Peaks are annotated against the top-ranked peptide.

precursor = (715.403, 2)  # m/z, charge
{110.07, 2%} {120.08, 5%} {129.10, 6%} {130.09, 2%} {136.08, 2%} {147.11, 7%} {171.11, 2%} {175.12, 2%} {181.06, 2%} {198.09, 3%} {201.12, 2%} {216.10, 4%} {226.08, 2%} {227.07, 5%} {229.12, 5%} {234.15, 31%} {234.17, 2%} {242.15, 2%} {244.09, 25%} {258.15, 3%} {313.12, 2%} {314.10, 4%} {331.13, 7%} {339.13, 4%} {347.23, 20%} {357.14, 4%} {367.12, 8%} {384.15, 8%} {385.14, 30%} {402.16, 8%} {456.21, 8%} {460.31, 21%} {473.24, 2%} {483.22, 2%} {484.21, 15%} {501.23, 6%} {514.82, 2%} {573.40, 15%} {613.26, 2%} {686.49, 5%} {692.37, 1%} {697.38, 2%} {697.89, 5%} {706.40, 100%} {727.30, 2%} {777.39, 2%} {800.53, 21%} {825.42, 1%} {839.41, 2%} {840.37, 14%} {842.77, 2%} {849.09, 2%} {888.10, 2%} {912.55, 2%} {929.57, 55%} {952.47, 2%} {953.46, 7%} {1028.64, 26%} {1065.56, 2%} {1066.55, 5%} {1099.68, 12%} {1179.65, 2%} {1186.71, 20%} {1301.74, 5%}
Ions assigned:
  147.11 y1
  234.15 y2
  347.23 y3
  460.31 y4
  573.40 y5
  686.49 y6
  800.53 y7
  929.57 y8
  1028.64 y9
  514.82 y9++
  1099.68 y10
  1186.71 y11
  1301.74 y12
  244.09 b2
  331.13 b3
  402.16 b4
  501.23 b5
  129.10 y1-H2O
  130.09 y1-NH3
  226.08 b2-H2O
  227.07 b2-NH3
  313.12 b3-H2O
  314.10 b3-NH3
  384.15 b4-H2O
  385.14 b4-NH3
  483.22 b5-H2O
  484.21 b5-NH3
  727.30 b7-NH3
  840.37 b8-NH3
  952.47 b9-H2O
  953.46 b9-NH3
  1065.56 b10-H2O
  1066.55 b10-NH3
  216.10 a2
  473.24 a5
  706.40 p-H2O++
  171.11 AV internal
  201.12 LS internal
  229.12 VE internal
  258.15 SAV internal
Call: QDSAVENLLLLSK
Confidence: 99%
Lower-ranked matches: nothing close
PTMs: none
Elemental formula: C62H108N16O22
Explained intensity: 88%
Protein match: DNA-binding protein Ikaros (IKZF1, Q13422)
Protein's organism: Homo sapiens
Residues whose order the peaks leave open: none

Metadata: The sample was sourced from Homo sapiens. Fragmented using HCD.